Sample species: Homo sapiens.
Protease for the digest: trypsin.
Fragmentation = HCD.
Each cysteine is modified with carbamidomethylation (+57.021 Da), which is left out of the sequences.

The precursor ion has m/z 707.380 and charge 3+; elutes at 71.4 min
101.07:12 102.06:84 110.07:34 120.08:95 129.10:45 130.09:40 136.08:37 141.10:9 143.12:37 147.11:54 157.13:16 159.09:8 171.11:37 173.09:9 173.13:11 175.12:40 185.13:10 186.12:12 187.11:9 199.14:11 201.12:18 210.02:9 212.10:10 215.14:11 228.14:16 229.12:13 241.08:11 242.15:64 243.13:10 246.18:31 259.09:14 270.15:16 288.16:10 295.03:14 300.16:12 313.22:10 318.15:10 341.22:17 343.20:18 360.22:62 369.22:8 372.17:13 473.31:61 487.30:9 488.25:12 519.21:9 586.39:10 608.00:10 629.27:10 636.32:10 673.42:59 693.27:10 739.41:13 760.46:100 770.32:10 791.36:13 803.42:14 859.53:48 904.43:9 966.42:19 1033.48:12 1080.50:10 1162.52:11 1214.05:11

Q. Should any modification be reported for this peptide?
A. Yes, this peptide carries oxidation on M5.

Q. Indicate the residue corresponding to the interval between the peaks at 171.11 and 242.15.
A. The match is alanine (A): gap 71.04, residue mass 71.04.

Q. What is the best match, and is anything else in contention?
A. GLAVM[+15.9949]STDLEEVVSSILNVK [0.99]

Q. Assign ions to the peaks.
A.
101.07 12 ?
102.06 84 imm(E)
110.07 34 ?
120.08 95 ?
129.10 45 y_1-H2O
130.09 40 y_1-NH3
136.08 37 ?
141.10 9 ?
143.12 37 a_2
147.11 54 y_1
157.13 16 int LA-CO
159.09 8 ?
171.11 37 b_2
173.09 9 ?
173.13 11 int SI-CO
175.12 40 ?
185.13 10 int LA
186.12 12 ?
187.11 9 int VS
199.14 11 int VV
201.12 18 int SI
210.02 9 ?
212.10 10 ?
215.14 11 ?
228.14 16 int LN
229.12 13 int DL
241.08 11 int EE-H2O
242.15 64 b_3
243.13 10 int LE
246.18 31 y_2
259.09 14 int EE
270.15 16 int SSI-H2O
288.16 10 int SSI
295.03 14 ?
300.16 12 ?
313.22 10 a_4
318.15 10 int AVM[+15.9949]
341.22 17 b_4
343.20 18 y_3-NH3
360.22 62 y_3
369.22 8 ?
372.17 13 ?
473.31 61 y_4
487.30 9 ?
488.25 12 b_5
519.21 9 ?
586.39 10 y_5
608.00 10 ?
629.27 10 ?
636.32 10 ?
673.42 59 y_6
693.27 10 ?
739.41 13 ?
760.46 100 y_7
770.32 10 ?
791.36 13 b_8
803.42 14 ?
859.53 48 y_8
904.43 9 b_9
966.42 19 ?
1033.48 12 b_10
1080.50 10 ?
1162.52 11 b_11
1214.05 11 ?

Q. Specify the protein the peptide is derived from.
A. Dynein axonemal heavy chain 7 (DNAH7, Q8WXX0), residues 3812 to 3831.

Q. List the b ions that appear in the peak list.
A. b2, b3, b4, b5, b8, b9, b10 and b11.